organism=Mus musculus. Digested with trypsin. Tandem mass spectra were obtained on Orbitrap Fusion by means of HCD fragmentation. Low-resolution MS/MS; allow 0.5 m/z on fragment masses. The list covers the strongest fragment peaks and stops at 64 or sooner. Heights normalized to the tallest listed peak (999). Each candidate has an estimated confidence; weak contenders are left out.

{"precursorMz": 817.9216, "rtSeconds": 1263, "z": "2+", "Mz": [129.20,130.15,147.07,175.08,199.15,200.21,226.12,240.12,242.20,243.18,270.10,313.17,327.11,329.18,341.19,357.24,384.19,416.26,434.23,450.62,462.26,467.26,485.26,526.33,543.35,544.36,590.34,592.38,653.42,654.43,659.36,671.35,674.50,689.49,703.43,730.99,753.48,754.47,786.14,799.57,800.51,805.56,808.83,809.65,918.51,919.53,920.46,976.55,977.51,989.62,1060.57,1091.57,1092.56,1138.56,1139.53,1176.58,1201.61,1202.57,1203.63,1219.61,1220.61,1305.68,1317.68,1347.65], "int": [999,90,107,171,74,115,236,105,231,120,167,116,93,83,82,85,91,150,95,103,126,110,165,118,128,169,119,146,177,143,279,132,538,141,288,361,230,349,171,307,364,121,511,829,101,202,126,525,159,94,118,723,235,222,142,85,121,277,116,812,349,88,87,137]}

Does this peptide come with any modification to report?
None to report.

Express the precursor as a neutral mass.
Evaluating 2 × (m/z − 1.00728) gives 1633.829 Da.

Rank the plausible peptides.
* SSLKQDGTDLQSSLR	99%

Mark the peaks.
462.26 y4 | 590.34 y5 | 703.43 y6 | 919.53 y8 | 976.55 y9 | 1091.57 y10 | 1219.61 y11 | 416.26 b4 | 544.36 b5 | 659.36 b6 | 357.24 y3-H2O | 1201.61 y11-H2O | 1202.57 y11-NH3 | 270.10 b3-H2O | 526.33 b5-H2O | 147.07 a2 | 175.08 b2 or y1 | 674.50 y12++ or b13++ | 730.99 y13++ or b14++ | 1347.65 b13 or y12 | 808.83 prec-H2O++ | 920.46 y8 13C | 977.51 y9 13C | 1092.56 y10 13C | 1203.63 y11-NH3 13C | 1220.61 y11 13C

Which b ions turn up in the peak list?
b4, b5 and b6.

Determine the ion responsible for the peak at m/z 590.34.
You are looking at y5 at m/z 590.34, which corresponds to the last 5 residues (QSSLR), charge 1+.

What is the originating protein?
Pericentrin (Pcnt, P48725), residues 2658 to 2672.

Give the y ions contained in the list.
y4, y5, y6, y8, y9, y10 and y11.